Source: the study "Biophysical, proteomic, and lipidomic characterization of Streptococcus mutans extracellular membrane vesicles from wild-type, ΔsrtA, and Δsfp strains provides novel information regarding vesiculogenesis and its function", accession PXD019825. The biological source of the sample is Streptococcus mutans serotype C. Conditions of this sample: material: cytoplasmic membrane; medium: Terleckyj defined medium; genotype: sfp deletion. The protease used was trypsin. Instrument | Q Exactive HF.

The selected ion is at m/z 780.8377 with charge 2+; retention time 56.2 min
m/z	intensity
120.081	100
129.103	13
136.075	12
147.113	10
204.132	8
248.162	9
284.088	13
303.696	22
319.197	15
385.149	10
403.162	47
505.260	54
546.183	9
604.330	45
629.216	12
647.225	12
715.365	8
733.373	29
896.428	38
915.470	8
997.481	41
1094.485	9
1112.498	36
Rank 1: EDGFDTYEVGEATK
Confidence in the match: 0.99
Modified residues: none
Elemental formula: C67H97N15O28
Precursor mass error: -1.2 ppm
Intensity explained: 81%
Cleavages seen: 9 of 13
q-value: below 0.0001
Protein match: Ketol-acid reductoisomerase (NADP(+)) (ilvC, Q8DW43)
Protein's organism: Streptococcus mutans
Observed mass: 1559.661 Da
Order not shown by the fragments: E1-F4, G10-E11
Peak labels: immonium F = 120.081, y(1)-H2O = 129.103, immonium Y = 136.075, y(1) = 147.113, y(2) = 248.162, b(3)-H2O = 284.088, y(3) = 319.197, y(5) = 505.260, b(5)-H2O = 546.183, y(6) = 604.330, b(6)-H2O = 647.225, y(7)-H2O = 715.365, y(7) = 733.373, y(8) = 896.428, y(9) = 997.481, y(10)-H2O = 1094.485, y(10) = 1112.498